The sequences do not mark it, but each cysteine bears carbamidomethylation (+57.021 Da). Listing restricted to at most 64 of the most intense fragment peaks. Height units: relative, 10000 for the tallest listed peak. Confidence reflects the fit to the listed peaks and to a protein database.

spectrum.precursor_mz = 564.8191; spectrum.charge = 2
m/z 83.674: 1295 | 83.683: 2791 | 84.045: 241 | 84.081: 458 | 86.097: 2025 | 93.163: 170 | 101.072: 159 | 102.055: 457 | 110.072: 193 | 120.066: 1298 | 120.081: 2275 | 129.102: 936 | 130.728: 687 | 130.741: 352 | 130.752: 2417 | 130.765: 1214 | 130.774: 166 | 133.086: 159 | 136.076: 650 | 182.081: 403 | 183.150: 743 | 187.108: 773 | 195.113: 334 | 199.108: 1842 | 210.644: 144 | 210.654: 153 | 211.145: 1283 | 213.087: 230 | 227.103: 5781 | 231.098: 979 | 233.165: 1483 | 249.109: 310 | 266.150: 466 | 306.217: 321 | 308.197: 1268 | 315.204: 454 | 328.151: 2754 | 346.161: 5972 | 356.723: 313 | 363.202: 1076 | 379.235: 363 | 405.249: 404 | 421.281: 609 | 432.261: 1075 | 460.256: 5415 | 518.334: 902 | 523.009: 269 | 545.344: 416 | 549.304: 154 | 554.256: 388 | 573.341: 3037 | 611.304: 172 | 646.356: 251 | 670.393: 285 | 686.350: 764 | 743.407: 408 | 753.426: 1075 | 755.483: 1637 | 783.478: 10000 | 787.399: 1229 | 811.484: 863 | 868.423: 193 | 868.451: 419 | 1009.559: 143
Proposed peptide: IPLPPPPAPET (99%)
Mods: none
Elemental formula: C54H85N11O15
Theoretical neutral mass: 1127.6227 Da
Precursor mass error: +0.9 ppm
Bonds covered: 6 of 10
Protein match: KH domain-containing, RNA-binding, signal transduction-associated protein 1 (KHDRBS1, Q07666)
Protein positions: 355-365
Protein's organism: Homo sapiens
Observed mass: 1127.624 Da
Assignments: 84.045 [immonium E-H2O] | 86.097 [immonium L/I] | 102.055 [y1-H2O] | 120.066 [y1] | 183.150 [a2] | 211.145 [b2] | 231.098 [y2-H2O] | 249.109 [y2] | 266.150 [internal PPA] | 306.217 [b3-H2O] | 308.197 [internal PLP] | 328.151 [y3-H2O] | 346.161 [y3] | 363.202 [internal PPPA] | 405.249 [internal PLPP] | 421.281 [b4] | 460.256 [internal PPPPA] | 518.334 [b5] | 611.304 [y6] | 755.483 [a8] | 783.478 [b8] | 787.399 [y8-H2O]

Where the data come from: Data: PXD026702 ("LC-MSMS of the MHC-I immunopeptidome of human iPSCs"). Source organism: Homo sapiens. Digestion protocol: none (no protease). Note that the instrument was Q Exactive HF.